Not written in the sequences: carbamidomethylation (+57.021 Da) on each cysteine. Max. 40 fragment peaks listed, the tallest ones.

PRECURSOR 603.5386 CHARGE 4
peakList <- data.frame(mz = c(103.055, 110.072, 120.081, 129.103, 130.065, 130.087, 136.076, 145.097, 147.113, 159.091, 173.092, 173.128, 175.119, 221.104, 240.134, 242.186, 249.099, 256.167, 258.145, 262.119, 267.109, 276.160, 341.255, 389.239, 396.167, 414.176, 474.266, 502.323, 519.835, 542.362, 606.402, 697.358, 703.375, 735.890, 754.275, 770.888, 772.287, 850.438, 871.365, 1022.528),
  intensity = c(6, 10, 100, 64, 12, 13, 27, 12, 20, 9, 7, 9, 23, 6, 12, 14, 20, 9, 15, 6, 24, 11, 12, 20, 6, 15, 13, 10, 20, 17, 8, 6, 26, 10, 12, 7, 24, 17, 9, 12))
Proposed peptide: EHFQDDVFNEKGWNYILEK, 0.99
Modifications: none
Bond coverage: 9 of 18
Protein: Nicotinamide phosphoribosyltransferase (NAMPT, P43490)
Location: 89-107
Observed mass: 2410.125 Da
Stretches of unproven order: E1-H2, Q4-D6, N9-K11, G12-Y15, L17-E18
Identified fragments: 120.08 (Imm-F), 129.10 (y1-H2O), 136.08 (Imm-Y), 772.29 (b6), 267.11 (b2), 147.11 (y1), 389.24 (y3), 249.10 (b2-H2O), 414.18 (b3), 258.15 (y2-H2O), 130.09 (y1-NH3), 754.28 (b6-H2O), 1022.53 (y8), 110.07 (Imm-H), 502.32 (y4), 871.37 (b7), 159.09 (Imm-W), 770.89 (y12 2+), 262.12 (int. FN), 396.17 (b3-H2O), 697.36 (y11 2+)

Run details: Organism of origin: Homo sapiens. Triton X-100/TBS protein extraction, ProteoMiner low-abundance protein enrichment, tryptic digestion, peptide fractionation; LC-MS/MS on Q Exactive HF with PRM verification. Sample conditions: material: colon tissue; method: LC-MS/MS, Q Exactive HF. Digestion of the proteins employed trypsin. Fragmented using HCD.